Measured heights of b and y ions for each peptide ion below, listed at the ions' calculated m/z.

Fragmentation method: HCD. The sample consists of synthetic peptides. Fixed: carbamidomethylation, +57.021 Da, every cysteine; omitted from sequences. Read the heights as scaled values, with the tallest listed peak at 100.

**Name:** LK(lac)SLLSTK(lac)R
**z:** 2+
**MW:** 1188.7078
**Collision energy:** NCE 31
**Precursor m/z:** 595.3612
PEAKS
- 175.119 = 37 "y1"
- 314.207 = 37 "b2"
- 375.235 = 4 "y2"
- 401.239 = 23 "b3"
- 476.283 = 4 "y3"
- 514.324 = 4 "b4"
- 538.819 = 7 "y8^2"
- 563.315 = 28 "y4"
- 627.408 = 1 "b5"
- 676.399 = 31 "y5"
- 789.483 = 11 "y6"
- 876.515 = 100 "y7"
- 1076.631 = 3 "y8"
//

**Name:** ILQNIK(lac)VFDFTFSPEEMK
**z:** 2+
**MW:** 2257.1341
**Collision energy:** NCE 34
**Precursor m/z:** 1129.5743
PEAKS
- 147.113 = 21 "y1"
- 227.175 = 21 "b2"
- 278.153 = 9 "y2"
- 355.234 = 20 "b3"
- 407.196 = 10 "y3"
- 469.277 = 33 "b4"
- 536.238 = 7 "y4"
- 582.361 = 13 "b5"
- 633.291 = 100 "y5"
- 720.323 = 43 "y6"
- 867.392 = 15 "y7"
- 895.440 = 6 "y14^2"
- 968.439 = 18 "y8"
- 1115.508 = 16 "y9"
- 1230.535 = 20 "y10"
- 1377.603 = 37 "y11"
- 1476.672 = 24 "y12"
- 1676.788 = 22 "y13"
//

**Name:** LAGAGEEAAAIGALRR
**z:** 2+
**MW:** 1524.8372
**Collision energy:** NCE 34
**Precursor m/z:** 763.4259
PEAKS
- 175.119 = 59 "y1"
- 185.128 = 3 "b2"
- 242.150 = 9 "b3"
- 313.187 = 7 "b4"
- 370.208 = 4 "b5"
- 499.251 = 3 "b6"
- 699.331 = 5 "b8"
- 770.368 = 7 "b9"
- 841.405 = 14 "b10"
- 954.489 = 13 "b11"
- 1284.702 = 100 "y13"
//

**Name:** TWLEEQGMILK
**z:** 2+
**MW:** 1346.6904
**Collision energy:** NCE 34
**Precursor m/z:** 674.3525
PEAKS
- 147.113 = 37 "y1"
- 260.197 = 22 "y2"
- 288.134 = 100 "b2"
- 373.281 = 13 "y3"
- 401.218 = 5 "b3"
- 561.343 = 15 "y5"
- 689.401 = 11 "y6"
- 818.444 = 23 "y7"
- 947.487 = 43 "y8"
- 1060.571 = 60 "y9"
//

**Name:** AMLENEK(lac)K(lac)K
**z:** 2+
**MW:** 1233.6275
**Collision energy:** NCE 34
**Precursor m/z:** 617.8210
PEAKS
- 147.113 = 28 "y1"
- 203.085 = 95 "b2"
- 316.169 = 13 "b3"
- 347.229 = 59 "y2"
- 395.719 = 3 "y5^2"
- 445.212 = 5 "b4"
- 460.240 = 1 "y6^2"
- 516.782 = 7 "y7^2"
- 547.345 = 45 "y3"
- 676.388 = 24 "y4"
- 688.297 = 2 "b6"
- 790.430 = 93 "y5"
- 919.473 = 100 "y6"
- 1032.557 = 97 "y7"
- 1163.598 = 4 "y8"
//

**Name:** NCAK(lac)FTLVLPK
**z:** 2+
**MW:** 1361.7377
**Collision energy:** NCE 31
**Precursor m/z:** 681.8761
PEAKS
- 147.113 = 39 "y1"
- 244.166 = 100 "y2"
- 275.081 = 1 "b2"
- 346.118 = 1 "b3"
- 357.250 = 38 "y3"
- 397.679 = 6 "b6^2"
- 456.318 = 5 "y4"
- 509.321 = 1 "y8^2"
- 569.402 = 9 "y5"
- 670.450 = 16 "y6"
- 794.350 = 1 "b6"
- 817.518 = 27 "y7"
- 1006.503 = 1 "b8"
- 1017.634 = 22 "y8"
- 1088.671 = 18 "y9"
- 1119.587 = 2 "b9"
//

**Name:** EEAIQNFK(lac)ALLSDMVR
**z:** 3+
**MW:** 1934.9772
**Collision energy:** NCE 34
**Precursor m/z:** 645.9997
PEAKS
- 175.119 = 55 "y1"
- 259.092 = 18 "b2"
- 274.187 = 7 "y2"
- 330.130 = 25 "b3"
- 405.228 = 39 "y3"
- 520.255 = 22 "y4"
- 607.287 = 95 "y5"
- 720.371 = 71 "y6"
- 832.384 = 8 "b7"
- 833.455 = 59 "y7"
- 904.492 = 100 "y8"
- 1104.608 = 30 "y9"
//

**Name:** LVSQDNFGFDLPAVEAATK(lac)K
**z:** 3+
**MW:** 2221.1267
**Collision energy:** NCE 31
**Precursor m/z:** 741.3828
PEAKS
- 147.113 = 34 "y1"
- 213.160 = 12 "b2"
- 300.192 = 3 "b3"
- 347.229 = 40 "y2"
- 409.735 = 1 "y7^2"
- 428.250 = 10 "b4"
- 448.277 = 24 "y3"
- 493.779 = 67 "y9^2"
- 519.314 = 29 "y4"
- 543.277 = 8 "b5"
- 550.322 = 1 "y10^2"
- 590.351 = 47 "y5"
- 657.320 = 10 "b6"
- 719.393 = 64 "y6"
- 804.389 = 11 "b7"
- 818.462 = 41 "y7"
- 840.436 = 4 "y15^2"
- 861.410 = 7 "b8"
- 889.499 = 31 "y8"
- 986.552 = 100 "y9"
- 1008.479 = 3 "b9"
- 1099.636 = 4 "y10"
- 1123.505 = 36 "b10"
- 1214.663 = 5 "y11"
- 1236.589 = 8 "b11"
- 1418.753 = 4 "y13"
//

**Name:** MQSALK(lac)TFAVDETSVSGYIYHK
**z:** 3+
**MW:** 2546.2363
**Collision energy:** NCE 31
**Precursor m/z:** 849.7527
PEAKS
- 147.113 = 25 "y1"
- 260.106 = 100 "b2"
- 284.172 = 54 "y2"
- 347.138 = 17 "b3"
- 362.195 = 2 "y5^2"
- 366.191 = 4 "b6^2"
- 390.706 = 7 "y6^2"
- 416.715 = 3 "b7^2"
- 418.175 = 5 "b4"
- 447.235 = 25 "y3"
- 483.756 = 9 "y8^2"
- 490.250 = 10 "b8^2"
- 525.768 = 5 "b9^2"
- 527.272 = 2 "y9^2"
- 531.260 = 11 "b5"
- 560.319 = 24 "y4"
- 577.796 = 3 "y10^2"
- 642.317 = 9 "y11^2"
- 697.337 = 5 "b12^2"
- 723.382 = 14 "y5"
- 731.376 = 9 "b6"
- 747.861 = 2 "b13^2"
- 749.365 = 19 "y13^2"
- 780.404 = 50 "y6"
- 784.883 = 2 "y14^2"
- 832.423 = 35 "b7"
- 858.417 = 10 "y15^2"
- 867.436 = 60 "y7"
- 908.941 = 4 "y16^2"
- 966.504 = 16 "y8"
- 979.492 = 48 "b8"
- 1008.999 = 1 "y17^2"
- 1050.529 = 14 "b9"
- 1053.536 = 34 "y9"
- 1132.543 = 1 "b20^2"
- 1149.597 = 8 "b10"
- 1154.584 = 34 "y10"
- 1264.624 = 1 "b11"
- 1283.627 = 13 "y11"
- 1398.654 = 41 "y12"
- 1497.722 = 37 "y13"
- 1568.759 = 14 "y14"
- 1715.828 = 5 "y15"
- 1816.875 = 10 "y16"
//

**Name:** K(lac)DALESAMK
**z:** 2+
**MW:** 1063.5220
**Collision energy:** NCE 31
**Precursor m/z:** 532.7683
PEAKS
- 147.113 = 86 "y1"
- 278.153 = 44 "y2"
- 283.136 = 6 "y5^2"
- 315.161 = 11 "b5^2"
- 316.150 = 90 "b2"
- 349.190 = 25 "y3"
- 358.677 = 5 "b6^2"
- 375.197 = 10 "y7^2"
- 387.187 = 82 "b3"
- 436.222 = 52 "y4"
- 459.715 = 4 "b8^2"
- 565.265 = 45 "y5"
- 678.349 = 43 "y6"
- 716.346 = 74 "b6"
- 749.386 = 99 "y7"
- 787.383 = 11 "b7"
- 864.413 = 100 "y8"
- 918.424 = 1 "b8"
//

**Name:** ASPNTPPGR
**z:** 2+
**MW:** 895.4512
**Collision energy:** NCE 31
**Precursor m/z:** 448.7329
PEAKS
- 159.076 = 58 "b2"
- 175.119 = 20 "y1"
- 213.627 = 2 "y4^2"
- 232.140 = 4 "y2"
- 264.150 = 2 "y5^2"
- 329.193 = 12 "y3"
- 369.698 = 100 "y7^2"
- 413.214 = 7 "y8^2"
- 426.246 = 69 "y4"
- 471.220 = 4 "b5"
- 527.294 = 33 "y5"
- 568.273 = 1 "b6"
- 641.337 = 31 "y6"
- 738.389 = 20 "y7"
- 825.421 = 1 "y8"
//

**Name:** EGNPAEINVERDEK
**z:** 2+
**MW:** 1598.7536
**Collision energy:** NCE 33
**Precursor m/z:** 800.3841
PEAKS
- 147.113 = 31 "y1"
- 187.071 = 12 "b2"
- 276.155 = 33 "y2"
- 301.114 = 33 "b3"
- 391.182 = 7 "y3"
- 398.167 = 8 "b4"
- 469.204 = 10 "b5"
- 547.283 = 17 "y4"
- 566.286 = 7 "y9^2"
- 598.247 = 15 "b6"
- 601.804 = 7 "y10^2"
- 650.331 = 100 "y11^2"
- 676.326 = 26 "y5"
- 707.352 = 10 "y12^2"
- 711.331 = 6 "b7"
- 735.863 = 4 "y13^2"
- 775.394 = 22 "y6"
- 889.437 = 93 "y7"
- 1002.521 = 84 "y8"
- 1131.564 = 68 "y9"
- 1202.601 = 39 "y10"
- 1299.654 = 61 "y11"
- 1324.613 = 19 "b12"
- 1453.655 = 9 "b13"
//

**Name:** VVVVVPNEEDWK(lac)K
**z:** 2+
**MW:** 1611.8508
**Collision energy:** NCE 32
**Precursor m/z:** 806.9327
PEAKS
- 147.113 = 24 "y1"
- 199.144 = 89 "b2"
- 298.213 = 100 "b3"
- 347.229 = 15 "y2"
- 397.281 = 59 "b4"
- 496.349 = 2 "b5"
- 533.308 = 9 "y3"
- 559.262 = 9 "y8^2"
- 648.335 = 7 "y4"
- 733.880 = 1 "b12^2"
- 777.378 = 8 "y5"
- 836.488 = 1 "b8"
- 906.420 = 3 "y6"
- 965.530 = 3 "b9"
- 1020.463 = 6 "y7"
- 1080.557 = 1 "b10"
- 1117.516 = 69 "y8"
- 1216.584 = 13 "y9"
- 1315.653 = 14 "y10"
- 1414.721 = 2 "y11"
//